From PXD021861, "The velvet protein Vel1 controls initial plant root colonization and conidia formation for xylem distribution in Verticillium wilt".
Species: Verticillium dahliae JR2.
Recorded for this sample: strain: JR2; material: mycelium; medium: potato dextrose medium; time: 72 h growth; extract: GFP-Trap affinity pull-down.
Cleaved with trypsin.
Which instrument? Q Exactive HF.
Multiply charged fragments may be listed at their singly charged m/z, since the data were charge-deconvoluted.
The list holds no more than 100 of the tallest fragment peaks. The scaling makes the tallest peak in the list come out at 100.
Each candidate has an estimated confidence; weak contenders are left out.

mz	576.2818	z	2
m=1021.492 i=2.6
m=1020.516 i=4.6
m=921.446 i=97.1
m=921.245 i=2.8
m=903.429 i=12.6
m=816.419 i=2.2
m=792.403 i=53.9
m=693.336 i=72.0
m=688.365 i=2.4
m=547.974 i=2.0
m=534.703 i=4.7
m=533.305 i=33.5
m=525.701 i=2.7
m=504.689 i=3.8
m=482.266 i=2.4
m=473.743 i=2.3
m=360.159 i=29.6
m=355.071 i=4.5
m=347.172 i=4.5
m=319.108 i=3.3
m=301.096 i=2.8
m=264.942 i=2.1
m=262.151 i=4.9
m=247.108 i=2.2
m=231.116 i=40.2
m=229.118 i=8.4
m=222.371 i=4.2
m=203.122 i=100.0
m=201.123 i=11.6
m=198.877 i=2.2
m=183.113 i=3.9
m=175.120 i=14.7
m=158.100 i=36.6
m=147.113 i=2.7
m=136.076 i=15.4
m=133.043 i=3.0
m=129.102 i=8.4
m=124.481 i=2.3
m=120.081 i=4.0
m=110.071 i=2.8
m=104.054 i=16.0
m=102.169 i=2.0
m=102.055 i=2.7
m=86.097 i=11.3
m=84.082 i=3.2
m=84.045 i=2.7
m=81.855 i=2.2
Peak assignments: 175.120 [y1]; 262.151 [y2]; 533.305 [y5]; 693.336 [y6]; 347.172 [y6++]; 792.403 [y7]; 921.446 [y8]; 1020.516 [y9]; 231.116 [b2]; 360.159 [b3]; 903.429 [y8-H2O]; 203.122 [a2]; 183.113 [IS-H2O internal]; 201.123 [IS internal]; 229.118 [VE internal]; 301.096 [C(cam)GT-H2O internal]; 319.108 [C(cam)GT internal]; 84.045 [E-H2O immonium]; 86.097 [L/I immonium]; 102.055 [E immonium]; 104.054 [M immonium]; 133.043 [C(cam) immonium]
Top hit: MVEVC(cam)GTISR (99%)
PTMs: carbamidomethylation on C5; Elemental formula: C46H82N14O16S2; Calculated mass: 1150.5475 Da; Error: +1.4 ppm; Share of listed intensity explained: 81%; Backbone bonds with an ion: 7 of 9; Neutral mass: 1150.549 Da; Order not fixed by the main ion series: G6-I8